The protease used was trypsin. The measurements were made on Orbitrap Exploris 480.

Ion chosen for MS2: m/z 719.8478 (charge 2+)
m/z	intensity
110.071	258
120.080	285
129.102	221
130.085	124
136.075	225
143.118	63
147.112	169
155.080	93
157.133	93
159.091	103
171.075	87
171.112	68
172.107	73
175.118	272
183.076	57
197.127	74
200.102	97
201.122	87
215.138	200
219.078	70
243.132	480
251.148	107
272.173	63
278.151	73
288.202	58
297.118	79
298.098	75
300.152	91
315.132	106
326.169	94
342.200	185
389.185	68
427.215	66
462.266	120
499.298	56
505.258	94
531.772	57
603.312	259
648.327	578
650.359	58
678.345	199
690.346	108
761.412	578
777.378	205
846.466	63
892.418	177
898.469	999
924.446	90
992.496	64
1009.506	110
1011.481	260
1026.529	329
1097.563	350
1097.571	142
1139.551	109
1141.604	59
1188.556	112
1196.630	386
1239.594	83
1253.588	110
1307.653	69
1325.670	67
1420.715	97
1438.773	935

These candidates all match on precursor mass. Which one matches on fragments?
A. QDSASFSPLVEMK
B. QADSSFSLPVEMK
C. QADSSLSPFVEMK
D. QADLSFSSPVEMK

D. Matched b and y ions by option: 2 for A, 6 for B, 5 for C and 10 for D.

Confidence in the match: high, 99%
Interpreted peaks:
Imm-F 120.080
y_1-18 129.102
y_1-17 130.085
y_1 147.112
a_2 172.107
b_2-17 183.076
b_2 200.102
y_2 278.151
b_3-18 297.118
b_3-17 298.098
b_3 315.132
y_3-18 389.185
y_5 603.312
y_6 690.346
y_7 777.378
y_8 924.446
y_9 1011.481
y_11 1239.594